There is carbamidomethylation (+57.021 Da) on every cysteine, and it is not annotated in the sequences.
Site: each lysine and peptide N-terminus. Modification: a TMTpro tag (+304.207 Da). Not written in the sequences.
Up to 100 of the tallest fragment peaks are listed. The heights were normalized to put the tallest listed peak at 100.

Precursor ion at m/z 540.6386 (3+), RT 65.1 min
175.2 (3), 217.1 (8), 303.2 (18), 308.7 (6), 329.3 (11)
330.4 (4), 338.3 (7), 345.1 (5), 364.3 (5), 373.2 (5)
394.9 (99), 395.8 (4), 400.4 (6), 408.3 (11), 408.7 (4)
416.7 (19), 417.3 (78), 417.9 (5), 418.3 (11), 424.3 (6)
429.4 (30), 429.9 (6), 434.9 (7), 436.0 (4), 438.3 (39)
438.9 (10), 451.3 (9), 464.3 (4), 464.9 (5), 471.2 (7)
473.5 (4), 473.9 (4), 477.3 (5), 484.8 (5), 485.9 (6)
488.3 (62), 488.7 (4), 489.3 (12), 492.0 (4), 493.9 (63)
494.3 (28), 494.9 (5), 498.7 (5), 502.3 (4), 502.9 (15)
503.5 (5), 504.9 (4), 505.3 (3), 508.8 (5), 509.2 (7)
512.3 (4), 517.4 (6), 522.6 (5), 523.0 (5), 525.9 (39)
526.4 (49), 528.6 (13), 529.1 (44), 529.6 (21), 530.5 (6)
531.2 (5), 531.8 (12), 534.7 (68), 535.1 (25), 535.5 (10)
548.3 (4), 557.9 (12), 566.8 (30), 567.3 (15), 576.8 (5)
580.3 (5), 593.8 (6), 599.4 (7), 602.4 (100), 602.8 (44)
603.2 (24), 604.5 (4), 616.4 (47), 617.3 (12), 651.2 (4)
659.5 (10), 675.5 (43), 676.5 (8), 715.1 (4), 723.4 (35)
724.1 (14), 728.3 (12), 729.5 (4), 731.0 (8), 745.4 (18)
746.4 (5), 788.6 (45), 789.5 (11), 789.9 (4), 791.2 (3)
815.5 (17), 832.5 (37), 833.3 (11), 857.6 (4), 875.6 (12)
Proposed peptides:
#1 VISALSEQANQR | confident
Precursor mass error: -1.5 ppm; Matched intensity: 54%; Backbone bonds with an ion: 10 of 11; Protein match: Kinesin-like protein KIF14 (KIF14, Q15058); Protein positions: 636-647; Precursor neutral mass: 1618.894 Da
Fragment assignments: y1 175.2, y2 303.2, y6(2+) 373.2, y7(2+) 416.7, y3 417.3, b6-H2O(2+) 429.4, b6(2+) 438.3, y4 488.3, b7-H2O(2+) 493.9, b7(2+) 502.9, y9(2+) 508.8, b2 517.4, prec-H2O(3+) 534.7, b8-H2O(2+) 557.9, b8(2+) 566.8, y5-NH3 599.4, b9(2+) 602.4, b3 604.5, y5 616.4, y5 iso1 617.3, b10(2+) 659.5, b4 675.5, b4 iso1 676.5, b11(2+) 723.4, y6 745.4, y6 iso1 746.4, b5 788.6, b5 iso1 789.5, y7-NH3 815.5, y7 832.5, y7 iso1 833.3, b6-H2O 857.6, b6 875.6

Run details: Derived from Homo sapiens. Experimental condition: material: cultured cells; extract: OOPS interface (RNA-bound proteins); mixed conditions: mesothelioma patient-derived cell lines 7T, 8T, 13T and healthy primary control cells. Peptides were generated by digestion with trypsin. Instrument: Orbitrap Fusion Lumos (fragmentation by CID). Fragment tolerance: 0.5 m/z.